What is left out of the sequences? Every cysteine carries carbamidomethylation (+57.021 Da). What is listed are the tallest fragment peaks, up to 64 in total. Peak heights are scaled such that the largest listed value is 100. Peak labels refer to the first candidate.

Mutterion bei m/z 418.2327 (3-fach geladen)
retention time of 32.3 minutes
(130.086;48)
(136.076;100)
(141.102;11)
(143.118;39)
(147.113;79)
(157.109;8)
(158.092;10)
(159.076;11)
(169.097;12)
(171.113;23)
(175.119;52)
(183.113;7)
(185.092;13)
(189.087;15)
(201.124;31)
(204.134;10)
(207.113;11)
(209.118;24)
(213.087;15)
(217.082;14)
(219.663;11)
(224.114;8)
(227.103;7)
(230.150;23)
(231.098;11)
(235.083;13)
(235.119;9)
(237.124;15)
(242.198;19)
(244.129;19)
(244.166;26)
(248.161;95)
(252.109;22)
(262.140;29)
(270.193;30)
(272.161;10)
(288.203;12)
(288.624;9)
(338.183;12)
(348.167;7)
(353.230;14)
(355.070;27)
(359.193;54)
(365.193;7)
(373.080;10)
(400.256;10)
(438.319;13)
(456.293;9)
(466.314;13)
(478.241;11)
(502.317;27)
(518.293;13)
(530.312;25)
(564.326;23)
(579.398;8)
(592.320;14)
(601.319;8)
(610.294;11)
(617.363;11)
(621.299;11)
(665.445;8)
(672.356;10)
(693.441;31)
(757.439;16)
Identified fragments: 147.113 y1+ +K; 262.140 y2+ +D; 359.193 y3+ +P; 610.294 y5+ +NH; 270.193 b2+ +RI; 209.118 b3++ +M[Oxidation]; 530.312 b4+ +L; 757.439 b6+ +LN; 130.086 y1-NH3+; 244.129 y2-H2O+; 478.241 y4-H2O+; 353.230 b3-CH4SO+; 466.314 b4-CH4SO+; 579.398 b5-CH4SO+; 693.441 b6-CH4SO+; 242.198 a2+; 502.317 a4+; 365.193 int(LNH)
Peptide: RIM[Oxidation]LLNHPDK
Confidence: very high, 99%
Alternative assignments: none found
Modifications: oxidation on M3
Elemental formula: C54H93N17O15S
Monoisotopic mass: 1251.6758 Da
Bonds covered: 8 of 9
Protein match: Mitochondrial import inner membrane translocase subunit TIM14 (DNAJC19, Q96DA6)
Protein positions: 84-93
Neutral mass: 1251.676 Da
Stretches of unproven order: R1-I2

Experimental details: Sample organism: Homo sapiens. Experimental condition: clinical group: histologically normal; time: fetal; material: ovary; extract: SDS-PAGE gel protein fractionation; method: gel fractionation, LTQ Orbitrap Velos; fraction: 24. Protein digestion was performed with trypsin. Which fragmentation method? HCD.